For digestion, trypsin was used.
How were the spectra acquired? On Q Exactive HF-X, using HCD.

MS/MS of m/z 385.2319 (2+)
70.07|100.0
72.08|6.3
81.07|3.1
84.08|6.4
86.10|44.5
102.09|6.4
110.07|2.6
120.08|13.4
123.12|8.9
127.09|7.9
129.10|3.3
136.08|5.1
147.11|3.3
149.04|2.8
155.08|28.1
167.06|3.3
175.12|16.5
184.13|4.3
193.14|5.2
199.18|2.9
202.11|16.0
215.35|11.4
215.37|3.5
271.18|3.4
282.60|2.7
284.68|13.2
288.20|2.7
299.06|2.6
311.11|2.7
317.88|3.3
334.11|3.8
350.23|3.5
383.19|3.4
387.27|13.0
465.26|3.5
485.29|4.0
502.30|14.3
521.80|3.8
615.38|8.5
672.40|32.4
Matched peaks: y1 +R 175.12; y2 +L 288.20; y3 +V 387.27; y4 +D 502.30; y5 +L 615.38; y6 +G 672.40; b2 +PG 155.08; b4 +LD 383.19; y2-NH3 271.18; a2 127.09; imm. P 70.07; imm. V 72.08; imm. L/I 86.10
Ranking: {"PGLDVLR": "near certain"}
Elemental formula: C34H60N10O10; Precursor error: -0.2 ppm; Intensity explained: 66%; Backbone bonds with an ion: 6 of 6; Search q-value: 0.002; Order taken from the database: none